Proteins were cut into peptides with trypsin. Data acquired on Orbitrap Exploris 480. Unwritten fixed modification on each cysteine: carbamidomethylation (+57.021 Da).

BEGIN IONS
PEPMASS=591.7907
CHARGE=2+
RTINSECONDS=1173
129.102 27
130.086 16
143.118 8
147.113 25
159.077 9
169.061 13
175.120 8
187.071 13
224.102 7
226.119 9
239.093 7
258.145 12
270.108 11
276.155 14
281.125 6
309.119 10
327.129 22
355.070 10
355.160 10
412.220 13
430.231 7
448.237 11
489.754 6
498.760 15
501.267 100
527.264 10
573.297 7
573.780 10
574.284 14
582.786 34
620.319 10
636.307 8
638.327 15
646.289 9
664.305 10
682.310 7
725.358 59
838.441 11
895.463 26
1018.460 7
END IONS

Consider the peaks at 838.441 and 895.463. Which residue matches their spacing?
Gap 57.022: glycine (G), residue mass 57.021.

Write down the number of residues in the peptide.
The peptide has 11 residues.

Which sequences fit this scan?
EGTGISHPQEK (0.99)

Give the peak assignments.
129.102 y1-H2O; 130.086 y1-NH3; 147.113 y1; 159.077 a2; 169.061 b2-H2O; 187.071 b2; 226.119 internal PQ; 258.145 y2-H2O; 270.108 b3-H2O; 276.155 y2; 327.129 b4-H2O; 355.160 internal PQE; 448.237 y8(2+); 489.754 y9-H2O(2+); 498.760 y9(2+); 501.267 y4; 582.786 precursor-H2O(2+); 620.319 y5-H2O; 638.327 y5; 664.305 b7-H2O; 682.310 b7; 725.358 y6; 838.441 y7; 895.463 y8; 1018.460 b10-H2O

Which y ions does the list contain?
y1, y2, y4, y5, y6, y7, y8 and y9.